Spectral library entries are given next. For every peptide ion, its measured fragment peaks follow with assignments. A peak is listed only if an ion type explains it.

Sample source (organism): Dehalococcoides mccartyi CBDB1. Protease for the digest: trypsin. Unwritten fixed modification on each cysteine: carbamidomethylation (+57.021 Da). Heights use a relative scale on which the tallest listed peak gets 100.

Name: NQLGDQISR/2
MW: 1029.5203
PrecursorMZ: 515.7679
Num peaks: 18
175.119 5 y1
225.099 1 b2-H2O
226.082 24 b2-NH3
243.109 55 b2
262.151 11 y2
338.182 2 b3-H2O
339.166 4 b3-NH3
356.193 18 b3
375.234 5 y3
413.214 1 b4
414.200 1 internal-QLGD
449.741 6 y8-H2O 2+
503.294 14 y4
618.321 8 y5
658.320 2 y6-NH3
675.343 100 y6
788.427 97 y7
899.463 5 y8-NH3
Chance of being right: 99%

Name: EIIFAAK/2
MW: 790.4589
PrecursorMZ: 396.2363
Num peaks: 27
129.102 12 y1-H2O
130.086 9 y1-NH3
143.082 1 internal-AA
147.113 18 y1
191.118 4 internal-FA-CO
200.140 7 y2-H2O
201.124 2 y2-NH3
215.139 48 a2
218.150 42 y2
219.113 8 internal-FA
225.124 8 b2-H2O
233.165 11 internal-IF-CO
243.134 5 b2
261.160 11 internal-IF
275.173 8 y5 2+
289.187 58 y3
290.150 4 internal-FAA
323.200 2 y6-NH3 2+
332.197 13 internal-IFA
338.208 9 b3-H2O
403.235 3 internal-IFAA
418.244 1 y4-H2O
436.256 100 y4
485.276 2 b4-H2O
549.340 69 y5
645.394 10 y6-NH3
662.423 2 y6
Chance of being right: 99%